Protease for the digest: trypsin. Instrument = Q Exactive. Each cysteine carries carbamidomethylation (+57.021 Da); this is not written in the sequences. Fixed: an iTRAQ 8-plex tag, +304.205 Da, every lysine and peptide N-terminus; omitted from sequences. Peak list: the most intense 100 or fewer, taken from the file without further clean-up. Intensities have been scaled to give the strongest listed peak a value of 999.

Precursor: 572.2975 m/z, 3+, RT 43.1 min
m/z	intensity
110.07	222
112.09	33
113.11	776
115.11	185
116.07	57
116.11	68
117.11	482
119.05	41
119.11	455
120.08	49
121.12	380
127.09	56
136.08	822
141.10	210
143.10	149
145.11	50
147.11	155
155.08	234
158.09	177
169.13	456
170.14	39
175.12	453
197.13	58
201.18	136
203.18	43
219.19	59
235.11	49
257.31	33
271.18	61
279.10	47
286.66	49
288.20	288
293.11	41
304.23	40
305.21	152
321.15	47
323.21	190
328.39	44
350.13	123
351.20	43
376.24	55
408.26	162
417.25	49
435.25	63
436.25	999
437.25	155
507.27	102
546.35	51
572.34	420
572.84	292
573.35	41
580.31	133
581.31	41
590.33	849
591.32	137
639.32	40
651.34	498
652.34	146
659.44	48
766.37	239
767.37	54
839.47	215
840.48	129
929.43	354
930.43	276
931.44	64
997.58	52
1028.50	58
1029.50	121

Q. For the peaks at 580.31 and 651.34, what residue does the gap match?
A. The peaks are 71.03 apart, matching alanine (A) with residue mass 71.04.

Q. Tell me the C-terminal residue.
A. Arginine (R).

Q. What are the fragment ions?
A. y1 175.12, y2 288.20, y3 417.25, y4 580.31, y5 651.34, y6 766.37, y7 929.43, y8 1028.50, b1 436.25, b3 590.33, y1-17 158.09, y2-17 271.18, a1 408.26, int. PG-28 127.09, int. PG 155.08, int. PV-28 169.13, int. PV 197.13, int. AY 235.11, int. YD 279.10, int. YE 293.11, int. YDA 350.13, Imm-R-17 112.09, Imm-Y 136.08, intact tag 305.21, reporter 113.11, reporter 115.11, reporter 116.11, reporter 117.11, reporter 119.11, reporter 121.12, int. PV-28 13C 170.14, b1 13C 437.25, y4 13C 581.31, b3 13C 591.32, y5 13C 652.34, y6 13C 767.37, y7 13C 930.43, y7 13C2 931.44

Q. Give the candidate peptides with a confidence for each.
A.
1. MPGPVYDAYELR (high, 99%)

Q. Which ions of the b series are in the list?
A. b1 and b3.

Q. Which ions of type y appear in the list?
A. y1, y2, y3, y4, y5, y6, y7 and y8.

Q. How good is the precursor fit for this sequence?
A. The calculated m/z is 572.2974, so the error is +0.2 ppm.

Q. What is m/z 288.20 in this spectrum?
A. The peak at m/z 288.20 belongs to y2, i.e. the last 2 residues (LR), charge 1+.